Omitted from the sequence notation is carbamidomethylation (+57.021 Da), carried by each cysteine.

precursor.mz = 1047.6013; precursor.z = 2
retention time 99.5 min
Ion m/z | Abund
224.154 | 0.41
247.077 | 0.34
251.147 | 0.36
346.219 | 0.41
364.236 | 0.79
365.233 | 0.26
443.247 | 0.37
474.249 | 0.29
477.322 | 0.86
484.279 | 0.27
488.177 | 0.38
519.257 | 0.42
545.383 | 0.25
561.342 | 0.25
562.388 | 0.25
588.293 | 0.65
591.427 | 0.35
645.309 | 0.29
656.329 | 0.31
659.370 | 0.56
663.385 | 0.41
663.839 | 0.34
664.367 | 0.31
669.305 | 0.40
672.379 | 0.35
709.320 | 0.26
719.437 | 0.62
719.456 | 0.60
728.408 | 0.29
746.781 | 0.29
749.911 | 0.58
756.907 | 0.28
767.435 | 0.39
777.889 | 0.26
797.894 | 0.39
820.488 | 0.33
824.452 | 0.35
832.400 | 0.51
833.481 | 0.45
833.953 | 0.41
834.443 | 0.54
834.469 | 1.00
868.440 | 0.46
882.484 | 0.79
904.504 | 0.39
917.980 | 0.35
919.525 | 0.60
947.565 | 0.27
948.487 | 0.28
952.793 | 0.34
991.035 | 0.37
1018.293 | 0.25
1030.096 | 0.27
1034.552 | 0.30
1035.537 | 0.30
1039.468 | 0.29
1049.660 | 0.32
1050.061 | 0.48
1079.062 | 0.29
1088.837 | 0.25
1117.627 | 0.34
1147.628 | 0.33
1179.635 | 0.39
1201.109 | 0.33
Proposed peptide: HLLIIEDIIDTGVTMVALK
Certainty: confident
Modified residues: none
Theoretical neutral mass: 2093.1806 Da
Precursor error: +3.5 ppm
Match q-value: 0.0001
Stretches of unproven order: H1-L2, I5-E6, T11-T14, M15-V16, A17-K19
Fragment assignments:
| m/z | ion |
|---|---|
| 251.147 | b(2) |
| 346.219 | b(3)-H2O |
| 364.236 | b(3) |
| 443.247 | int(IIDT) |
| 477.322 | b(4) |
| 561.342 | y(5) |
| 719.437 | b(6) |
| 767.435 | b(14) 2+ |
| 834.469 | b(7) |
| 882.484 | b(16) 2+ |
| 919.525 | y(9) |
| 947.565 | b(8) |
| 1034.552 | y(10) |
| 1147.628 | y(11) |

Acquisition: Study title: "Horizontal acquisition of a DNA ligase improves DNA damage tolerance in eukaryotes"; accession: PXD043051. Organism of origin: Adineta vaga. The digest was prepared with trypsin. Acquisition instrument: timsTOF Pro.